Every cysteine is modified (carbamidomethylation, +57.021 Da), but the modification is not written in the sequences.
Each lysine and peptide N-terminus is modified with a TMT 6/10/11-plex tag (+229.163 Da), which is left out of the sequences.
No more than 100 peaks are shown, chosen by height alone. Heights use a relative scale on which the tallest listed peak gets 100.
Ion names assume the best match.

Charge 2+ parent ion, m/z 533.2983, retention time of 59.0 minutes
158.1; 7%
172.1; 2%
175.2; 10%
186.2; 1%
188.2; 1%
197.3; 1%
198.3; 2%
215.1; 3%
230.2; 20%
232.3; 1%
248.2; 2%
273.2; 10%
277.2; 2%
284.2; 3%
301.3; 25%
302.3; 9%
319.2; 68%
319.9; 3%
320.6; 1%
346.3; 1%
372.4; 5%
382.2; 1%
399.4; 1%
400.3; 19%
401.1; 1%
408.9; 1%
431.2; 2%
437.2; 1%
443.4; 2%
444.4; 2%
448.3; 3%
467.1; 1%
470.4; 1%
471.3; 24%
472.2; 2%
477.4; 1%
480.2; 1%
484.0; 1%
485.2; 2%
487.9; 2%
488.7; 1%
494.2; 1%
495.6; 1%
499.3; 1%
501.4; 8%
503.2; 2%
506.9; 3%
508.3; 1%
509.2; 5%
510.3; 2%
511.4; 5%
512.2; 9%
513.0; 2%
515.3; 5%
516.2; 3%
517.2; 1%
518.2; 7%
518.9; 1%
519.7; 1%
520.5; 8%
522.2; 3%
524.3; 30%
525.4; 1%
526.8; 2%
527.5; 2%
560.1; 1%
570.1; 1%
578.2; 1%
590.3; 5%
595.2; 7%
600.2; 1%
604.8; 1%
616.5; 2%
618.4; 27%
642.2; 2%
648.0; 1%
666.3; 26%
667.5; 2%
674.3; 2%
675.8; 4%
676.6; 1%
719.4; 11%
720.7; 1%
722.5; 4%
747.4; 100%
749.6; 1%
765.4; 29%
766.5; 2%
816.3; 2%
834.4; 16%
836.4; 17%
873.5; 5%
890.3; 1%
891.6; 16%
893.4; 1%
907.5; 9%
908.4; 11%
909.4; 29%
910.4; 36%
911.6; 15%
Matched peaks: y1-17 (158.1), y1 (175.2), y2-17 (215.1), a1 (273.2), b1 (301.3), y3 (319.2), a2 (372.4), b2 (400.3), b2 M+1 (401.1), y4-17 (431.2), a3 (443.4), y4 (448.3), b3 (471.3), b3 M+1 (472.2), p-18^2 (524.3), a4 (590.3), y5 (595.2), b4 (618.4), y6 (666.3), a5 (719.4), b5 (747.4), y7 (765.4), y7 M+1 (766.5), b6 (834.4), b7-18 (873.5), b7 (891.6)
Leading candidate: AVAFESGR
Probability correct: 0.99
Not ruled out: n/a
Mods: only the fixed ones
Elemental formula: C44[13C]4H77N12[15N]O14
Monoisotopic mass: 1064.5817 Da
Precursor mass error: +0.3 ppm
Intensity explained: 61%
Bond coverage: 7 of 7

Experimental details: The sample material stems from Paratrimastix pyriformis. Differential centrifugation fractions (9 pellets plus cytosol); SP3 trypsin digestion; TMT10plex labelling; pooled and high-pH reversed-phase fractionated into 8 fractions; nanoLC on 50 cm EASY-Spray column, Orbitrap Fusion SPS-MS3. Sample conditions: material: cells; tmt channels: differential centrifugation subcellular fractions (LOPIT). Proteolysis was carried out with trypsin. How were the spectra acquired? On Orbitrap Fusion, using CID. Expect fragment mass errors of up to 0.5 m/z.